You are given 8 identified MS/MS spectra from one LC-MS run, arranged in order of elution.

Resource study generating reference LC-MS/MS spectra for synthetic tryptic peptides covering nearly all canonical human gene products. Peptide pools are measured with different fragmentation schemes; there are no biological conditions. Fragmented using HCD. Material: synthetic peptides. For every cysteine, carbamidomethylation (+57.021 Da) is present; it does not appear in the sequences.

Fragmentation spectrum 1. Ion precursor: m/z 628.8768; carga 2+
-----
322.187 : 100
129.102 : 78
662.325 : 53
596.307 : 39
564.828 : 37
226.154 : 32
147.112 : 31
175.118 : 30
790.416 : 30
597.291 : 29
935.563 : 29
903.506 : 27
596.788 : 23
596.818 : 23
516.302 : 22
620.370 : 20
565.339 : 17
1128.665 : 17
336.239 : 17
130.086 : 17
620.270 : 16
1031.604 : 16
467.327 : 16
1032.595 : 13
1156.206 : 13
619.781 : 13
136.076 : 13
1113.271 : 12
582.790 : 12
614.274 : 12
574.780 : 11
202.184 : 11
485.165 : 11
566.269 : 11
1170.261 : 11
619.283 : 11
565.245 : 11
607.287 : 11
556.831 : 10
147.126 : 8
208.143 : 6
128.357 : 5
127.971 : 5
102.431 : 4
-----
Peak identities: 175.118 y1, 208.143 b2-H2O, 226.154 b2, 322.187 y2, 336.239 b3-H2O, 467.327 b4, 516.302 y8^2+, 564.828 y9^2+, 620.370 precursor-NH3^2+, 662.325 y5, 790.416 y6, 903.506 y7, 935.563 b8, 1031.604 y8
Assignment: KPKLKPQDFR
Est. probability: 0.99
Theoretical neutral mass: 1255.7401 Da

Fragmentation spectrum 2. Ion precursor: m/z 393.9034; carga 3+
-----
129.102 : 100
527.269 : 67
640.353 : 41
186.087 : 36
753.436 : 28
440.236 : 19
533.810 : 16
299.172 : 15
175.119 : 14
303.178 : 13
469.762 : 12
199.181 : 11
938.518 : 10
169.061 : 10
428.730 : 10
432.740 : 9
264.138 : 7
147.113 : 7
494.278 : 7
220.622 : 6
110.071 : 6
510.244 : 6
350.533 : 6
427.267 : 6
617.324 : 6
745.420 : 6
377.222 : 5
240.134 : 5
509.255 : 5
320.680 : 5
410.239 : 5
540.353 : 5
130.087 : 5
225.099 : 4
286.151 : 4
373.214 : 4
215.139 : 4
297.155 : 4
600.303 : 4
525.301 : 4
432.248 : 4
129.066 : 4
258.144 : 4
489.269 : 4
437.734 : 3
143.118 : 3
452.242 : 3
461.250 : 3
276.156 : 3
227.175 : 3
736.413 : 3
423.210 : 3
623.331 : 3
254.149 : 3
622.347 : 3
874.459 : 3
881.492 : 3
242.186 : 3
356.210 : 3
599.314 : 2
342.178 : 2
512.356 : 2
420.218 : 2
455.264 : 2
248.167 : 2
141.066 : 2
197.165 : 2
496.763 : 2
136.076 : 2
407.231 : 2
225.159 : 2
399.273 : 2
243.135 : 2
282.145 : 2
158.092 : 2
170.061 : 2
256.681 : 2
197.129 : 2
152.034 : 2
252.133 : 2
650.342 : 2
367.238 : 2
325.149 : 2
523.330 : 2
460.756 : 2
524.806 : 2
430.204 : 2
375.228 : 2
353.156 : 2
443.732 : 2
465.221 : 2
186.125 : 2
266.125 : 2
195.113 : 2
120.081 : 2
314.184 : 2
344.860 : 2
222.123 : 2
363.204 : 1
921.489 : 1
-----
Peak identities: 110.071 Imm-H, 158.092 y1-NH3, 175.119 y1, 186.087 GQ internal, 186.125 KG internal, 199.181 LL-CO internal, 220.622 y3^2+, 225.099 SH internal, 225.159 b2-NH3, 227.175 LL internal, 242.186 b2, 264.138 y4^2+, 266.125 HQ internal, 286.151 y2-NH3, 299.172 GQL internal, 303.178 y2, 314.184 KGQ internal, 320.680 y5^2+, 353.156 SHQ internal, 356.210 y9^3+, 377.222 y6^2+, 399.273 a4, 410.239 b4-NH3, 423.210 y3-NH3, 427.267 b4, 432.248 y7-H2O^2+, 432.740 y7-NH3^2+, 440.236 y3, 460.756 y8-H2O^2+, 461.250 y8-NH3^2+, 469.762 y8^2+, 509.255 y4-H2O, 510.244 y4-NH3, 512.356 a5, 524.806 y9-H2O^2+, 525.301 y9-NH3^2+, 527.269 y4, 533.810 y9^2+, 540.353 b5, 622.347 y5-H2O, 623.331 y5-NH3, 640.353 y5, 736.413 y6-NH3, 753.436 y6, 881.492 y7, 921.489 y8-NH3, 938.518 y8
Assignment: LKGQLLSHQR
Est. probability: 0.99
Theoretical neutral mass: 1178.6884 Da

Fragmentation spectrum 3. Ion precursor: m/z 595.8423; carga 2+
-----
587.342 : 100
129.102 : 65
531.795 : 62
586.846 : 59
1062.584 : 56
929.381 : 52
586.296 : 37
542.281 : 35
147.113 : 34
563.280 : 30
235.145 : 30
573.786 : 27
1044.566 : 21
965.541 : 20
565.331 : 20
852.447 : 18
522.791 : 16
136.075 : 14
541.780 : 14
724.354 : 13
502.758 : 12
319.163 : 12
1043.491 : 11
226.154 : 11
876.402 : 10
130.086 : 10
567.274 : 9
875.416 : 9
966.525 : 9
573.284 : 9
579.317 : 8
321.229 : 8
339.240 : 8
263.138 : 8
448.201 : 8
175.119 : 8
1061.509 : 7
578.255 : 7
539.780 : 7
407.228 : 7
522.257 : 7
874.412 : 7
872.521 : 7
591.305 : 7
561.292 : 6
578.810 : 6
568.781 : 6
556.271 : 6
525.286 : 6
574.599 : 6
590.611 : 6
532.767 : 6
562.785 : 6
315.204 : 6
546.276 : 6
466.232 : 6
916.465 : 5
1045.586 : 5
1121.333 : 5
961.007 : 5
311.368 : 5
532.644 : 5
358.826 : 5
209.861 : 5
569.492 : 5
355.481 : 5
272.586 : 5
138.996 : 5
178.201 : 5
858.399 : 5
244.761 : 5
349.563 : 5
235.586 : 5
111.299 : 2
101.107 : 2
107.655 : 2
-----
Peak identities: 101.107 a1, 129.102 y1-H2O, 130.086 y1-NH3, 136.075 Imm-Y, 147.113 y1, 226.154 b2, 319.163 y3, 321.229 b3-H2O, 339.240 b3, 448.201 y4, 522.791 b9^2+, 531.795 y9^2+, 561.292 y5, 586.846 precursor-H2O^2+, 724.354 y6, 852.447 y7, 872.521 b7, 965.541 y8, 1044.566 b9, 1062.584 y9
Assignment: KPLKYIEGDK
Est. probability: 0.99
Theoretical neutral mass: 1189.6707 Da

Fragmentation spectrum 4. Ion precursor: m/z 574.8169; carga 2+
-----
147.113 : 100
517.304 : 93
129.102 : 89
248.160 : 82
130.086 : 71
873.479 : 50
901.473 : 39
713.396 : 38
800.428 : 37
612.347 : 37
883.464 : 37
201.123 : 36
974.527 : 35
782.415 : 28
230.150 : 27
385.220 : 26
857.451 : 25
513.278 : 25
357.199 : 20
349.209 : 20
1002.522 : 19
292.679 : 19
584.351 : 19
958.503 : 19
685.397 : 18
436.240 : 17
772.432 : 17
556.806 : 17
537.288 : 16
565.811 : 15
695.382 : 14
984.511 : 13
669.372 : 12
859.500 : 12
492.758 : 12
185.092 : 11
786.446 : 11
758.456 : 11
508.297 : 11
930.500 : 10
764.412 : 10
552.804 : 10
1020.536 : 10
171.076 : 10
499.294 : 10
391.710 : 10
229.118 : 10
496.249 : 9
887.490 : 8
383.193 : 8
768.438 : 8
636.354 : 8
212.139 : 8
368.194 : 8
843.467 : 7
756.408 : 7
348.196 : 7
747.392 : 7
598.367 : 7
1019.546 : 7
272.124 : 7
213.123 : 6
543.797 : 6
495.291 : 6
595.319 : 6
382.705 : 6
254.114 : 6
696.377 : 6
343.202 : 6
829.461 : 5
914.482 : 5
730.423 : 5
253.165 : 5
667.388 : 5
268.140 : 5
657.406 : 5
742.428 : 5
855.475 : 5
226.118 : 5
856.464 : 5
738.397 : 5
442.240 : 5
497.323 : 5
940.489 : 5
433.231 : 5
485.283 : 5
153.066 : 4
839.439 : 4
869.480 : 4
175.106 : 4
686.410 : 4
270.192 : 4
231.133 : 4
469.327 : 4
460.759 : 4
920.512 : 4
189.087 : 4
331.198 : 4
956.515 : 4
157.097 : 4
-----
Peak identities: 129.102 y1-H2O, 130.086 y1-NH3, 147.113 y1, 171.076 TS-H2O internal, 189.087 TS internal, 201.123 a2, 229.118 b2, 230.150 y2-H2O, 231.133 y2-NH3, 248.160 y2, 270.192 LR internal, 331.198 y3-H2O, 348.196 b6-H2O^2+, 349.209 y3, 357.199 b6^2+, 368.194 b3-NH3, 385.220 b3, 391.710 b7-H2O^2+, 436.240 y4, 442.240 b8-H2O^2+, 460.759 y8^2+, 485.283 a4, 492.758 b9-H2O^2+, 496.249 b4-NH3, 497.323 LRQV internal, 508.297 y9-H2O^2+, 513.278 b4, 517.304 y9^2+, 537.288 y5, 565.811 precursor-H2O^2+, 584.351 a5, 595.319 b5-NH3, 612.347 b5, 636.354 y6, 685.397 a6, 695.382 b6-H2O, 713.396 b6, 747.392 y7-NH3, 764.412 y7, 772.432 a7, 782.415 b7-H2O, 800.428 b7, 873.479 a8, 883.464 b8-H2O, 901.473 b8, 920.512 y8, 974.527 a9, 984.511 b9-H2O, 1002.522 b9
Assignment: DLRQVTSTTK
Est. probability: 0.99
Theoretical neutral mass: 1147.6197 Da

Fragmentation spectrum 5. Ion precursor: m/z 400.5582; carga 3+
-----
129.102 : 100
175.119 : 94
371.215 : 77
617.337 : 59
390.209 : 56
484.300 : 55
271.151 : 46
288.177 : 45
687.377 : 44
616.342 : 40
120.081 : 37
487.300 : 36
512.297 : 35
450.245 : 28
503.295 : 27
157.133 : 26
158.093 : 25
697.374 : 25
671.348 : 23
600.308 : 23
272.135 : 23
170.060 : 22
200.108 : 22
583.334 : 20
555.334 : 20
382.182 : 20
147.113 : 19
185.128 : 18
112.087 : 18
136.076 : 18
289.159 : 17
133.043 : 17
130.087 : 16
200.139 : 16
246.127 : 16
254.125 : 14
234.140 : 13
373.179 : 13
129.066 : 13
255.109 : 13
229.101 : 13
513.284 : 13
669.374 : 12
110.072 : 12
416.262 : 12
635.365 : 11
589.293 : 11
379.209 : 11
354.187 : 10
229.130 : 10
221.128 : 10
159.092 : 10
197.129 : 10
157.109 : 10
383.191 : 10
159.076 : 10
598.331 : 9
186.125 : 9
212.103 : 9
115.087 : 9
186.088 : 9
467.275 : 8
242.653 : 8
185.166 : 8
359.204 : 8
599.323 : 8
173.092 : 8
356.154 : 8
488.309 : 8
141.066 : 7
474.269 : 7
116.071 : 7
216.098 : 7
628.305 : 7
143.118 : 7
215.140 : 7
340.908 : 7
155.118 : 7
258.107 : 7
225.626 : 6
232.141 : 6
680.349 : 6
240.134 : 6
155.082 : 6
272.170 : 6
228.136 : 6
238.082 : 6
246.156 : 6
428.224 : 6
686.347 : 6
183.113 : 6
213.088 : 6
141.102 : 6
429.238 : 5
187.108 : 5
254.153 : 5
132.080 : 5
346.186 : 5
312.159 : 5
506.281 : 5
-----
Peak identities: 112.087 Imm-R-NH3, 157.109 y1-H2O, 158.093 y1-NH3, 175.119 y1, 200.108 b3^2+, 254.125 b2-NH3, 271.151 b2, 272.135 y2-NH3, 289.159 y2, 371.215 a3, 373.179 y3-NH3, 382.182 b3-NH3, 390.209 y3, 484.300 a4, 503.295 y4, 512.297 b4, 555.334 a5, 583.334 b5, 599.323 y5-H2O, 600.308 y5-NH3, 617.337 y5, 669.374 a6, 671.348 y6-NH3, 680.349 b6-NH3, 697.374 b6
Assignment: RNQIANLTNR
Est. probability: 0.99
Theoretical neutral mass: 1198.6531 Da

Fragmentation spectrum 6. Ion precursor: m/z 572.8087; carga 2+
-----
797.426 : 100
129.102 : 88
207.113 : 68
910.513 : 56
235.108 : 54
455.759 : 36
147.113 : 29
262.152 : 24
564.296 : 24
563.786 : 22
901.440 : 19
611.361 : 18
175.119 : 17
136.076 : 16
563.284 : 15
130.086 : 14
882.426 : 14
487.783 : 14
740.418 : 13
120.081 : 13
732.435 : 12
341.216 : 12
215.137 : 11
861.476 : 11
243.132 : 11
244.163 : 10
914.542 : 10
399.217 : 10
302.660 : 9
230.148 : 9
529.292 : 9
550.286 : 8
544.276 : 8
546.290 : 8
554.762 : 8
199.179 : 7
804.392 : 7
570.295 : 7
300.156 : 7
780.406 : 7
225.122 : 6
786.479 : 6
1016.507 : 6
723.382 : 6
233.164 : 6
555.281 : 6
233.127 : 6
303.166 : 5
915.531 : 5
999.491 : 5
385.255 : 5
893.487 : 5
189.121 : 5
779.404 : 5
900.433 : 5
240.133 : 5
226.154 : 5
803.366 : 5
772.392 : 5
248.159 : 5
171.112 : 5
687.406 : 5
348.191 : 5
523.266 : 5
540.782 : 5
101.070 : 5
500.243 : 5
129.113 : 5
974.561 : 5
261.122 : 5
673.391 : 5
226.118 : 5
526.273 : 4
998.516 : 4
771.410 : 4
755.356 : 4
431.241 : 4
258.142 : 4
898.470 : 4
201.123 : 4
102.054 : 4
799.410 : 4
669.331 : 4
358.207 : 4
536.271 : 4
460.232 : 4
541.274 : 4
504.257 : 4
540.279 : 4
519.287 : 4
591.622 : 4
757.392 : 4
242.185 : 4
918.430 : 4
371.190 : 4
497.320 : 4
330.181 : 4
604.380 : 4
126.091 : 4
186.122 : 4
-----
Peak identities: 102.054 Imm-E, 120.081 Imm-F, 129.102 y1-H2O, 129.113 Imm-R, 130.086 y1-NH3, 147.113 y1, 171.112 LG internal, 207.113 a2, 226.154 y2-H2O, 235.108 b2, 244.163 y2, 300.156 LGE internal, 330.181 b3-H2O, 341.216 y3, 348.191 b3, 399.217 y7^2+, 455.759 y8^2+, 497.320 y4, 529.292 y9^2+, 564.296 precursor-NH3^2+, 611.361 y5, 723.382 y6-NH3, 779.404 y7-H2O, 780.406 y7-NH3, 797.426 y7, 804.392 b7, 893.487 y8-NH3, 901.440 b8, 910.513 y8, 998.516 b9
Assignment: SFLGENRPPK
Est. probability: 0.99
Theoretical neutral mass: 1143.6037 Da

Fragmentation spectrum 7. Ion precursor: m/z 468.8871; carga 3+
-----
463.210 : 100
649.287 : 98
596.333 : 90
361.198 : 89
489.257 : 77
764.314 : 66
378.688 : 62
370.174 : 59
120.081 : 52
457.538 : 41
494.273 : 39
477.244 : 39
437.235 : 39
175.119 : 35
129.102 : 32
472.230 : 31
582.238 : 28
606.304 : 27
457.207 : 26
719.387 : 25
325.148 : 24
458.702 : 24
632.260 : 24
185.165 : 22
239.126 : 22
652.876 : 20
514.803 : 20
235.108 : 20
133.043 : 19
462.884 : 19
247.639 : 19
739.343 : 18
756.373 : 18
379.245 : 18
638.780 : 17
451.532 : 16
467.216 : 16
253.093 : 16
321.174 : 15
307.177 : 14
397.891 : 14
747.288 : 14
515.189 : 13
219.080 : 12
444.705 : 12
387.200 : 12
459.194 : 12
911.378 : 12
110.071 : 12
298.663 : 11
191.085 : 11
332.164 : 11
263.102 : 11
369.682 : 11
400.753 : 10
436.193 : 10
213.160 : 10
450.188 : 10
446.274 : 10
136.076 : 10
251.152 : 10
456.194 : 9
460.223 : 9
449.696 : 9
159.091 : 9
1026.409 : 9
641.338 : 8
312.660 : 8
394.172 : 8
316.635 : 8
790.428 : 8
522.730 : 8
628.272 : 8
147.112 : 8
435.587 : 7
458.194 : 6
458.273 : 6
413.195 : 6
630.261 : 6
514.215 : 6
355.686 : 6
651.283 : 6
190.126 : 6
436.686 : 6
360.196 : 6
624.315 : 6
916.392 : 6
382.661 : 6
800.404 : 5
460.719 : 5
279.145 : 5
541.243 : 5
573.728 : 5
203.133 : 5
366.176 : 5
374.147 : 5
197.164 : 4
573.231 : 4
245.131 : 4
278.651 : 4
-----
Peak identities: 110.071 Imm-H, 120.081 Imm-F, 133.043 Imm-C(cam), 159.091 Imm-W, 175.119 y1, 190.126 b3^2+, 235.108 DF-CO internal, 239.126 b4-NH3^2+, 245.131 y3^2+, 247.639 b4^2+, 251.152 IH internal, 253.093 HD internal, 263.102 DF internal, 312.660 b5-NH3^2+, 316.635 y4-NH3^2+, 321.174 b5^2+, 325.148 y4^2+, 361.198 y2, 366.176 IHD internal, 369.682 b6-H2O^2+, 370.174 b6-NH3^2+, 374.147 y5-NH3^2+, 378.688 b6^2+, 379.245 b3, 382.661 y5^2+, 449.696 b7-H2O^2+, 450.188 b7-NH3^2+, 456.194 y6^2+, 458.702 b7^2+, 462.884 precursor-H2O^3+, 463.210 precursor-NH3^3+, 472.230 y3-NH3, 477.244 b4-NH3, 489.257 y3, 494.273 b4, 514.215 b8-NH3^2+, 515.189 HDFD internal, 522.730 b8^2+, 573.231 y8-H2O^2+, 573.728 y8-NH3^2+, 582.238 y8^2+, 624.315 b5-NH3, 630.261 y9-NH3^2+, 632.260 y4-NH3, 638.780 y9^2+, 641.338 b5, 649.287 y4, 739.343 b6-NH3, 747.288 y5-NH3, 756.373 b6, 764.314 y5, 911.378 y6, 916.392 b7, 1026.409 y7
Assignment: KIHDFDCQWR
Est. probability: 0.99
Theoretical neutral mass: 1403.6405 Da

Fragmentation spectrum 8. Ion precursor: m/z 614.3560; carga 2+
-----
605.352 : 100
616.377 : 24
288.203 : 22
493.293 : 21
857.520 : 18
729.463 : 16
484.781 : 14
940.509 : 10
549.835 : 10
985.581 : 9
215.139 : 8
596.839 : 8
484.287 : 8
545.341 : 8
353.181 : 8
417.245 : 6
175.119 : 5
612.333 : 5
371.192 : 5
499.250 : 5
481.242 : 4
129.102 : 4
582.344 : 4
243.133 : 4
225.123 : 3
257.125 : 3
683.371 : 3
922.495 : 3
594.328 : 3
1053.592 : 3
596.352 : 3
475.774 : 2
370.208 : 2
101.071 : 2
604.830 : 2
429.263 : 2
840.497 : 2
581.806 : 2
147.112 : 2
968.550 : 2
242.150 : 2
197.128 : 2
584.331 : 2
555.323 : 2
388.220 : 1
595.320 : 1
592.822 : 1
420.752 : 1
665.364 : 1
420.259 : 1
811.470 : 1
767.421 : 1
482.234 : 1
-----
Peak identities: 101.071 Imm-Q, 175.119 y1, 215.139 a2, 225.123 b2-H2O, 242.150 LQ internal, 243.133 b2, 257.125 QQ internal, 288.203 y2, 353.181 b3-H2O, 370.208 LQQ internal, 371.192 b3, 417.245 y3, 420.259 y7-H2O^2+, 420.752 y7-NH3^2+, 429.263 y7^2+, 481.242 b4-H2O, 484.287 y8-H2O^2+, 484.781 y8-NH3^2+, 493.293 y8^2+, 499.250 b4, 545.341 y4, 549.835 y9^2+, 594.328 b5-H2O, 605.352 precursor-H2O^2+, 612.333 b5, 616.377 y5, 665.364 b6-H2O, 683.371 b6, 729.463 y6, 811.470 b7, 840.497 y7-NH3, 857.520 y7, 922.495 b8-H2O, 940.509 b8, 968.550 y8-NH3, 985.581 y8, 1053.592 b9
Assignment: ELQQLAKELR
Est. probability: 0.99
Theoretical neutral mass: 1226.6983 Da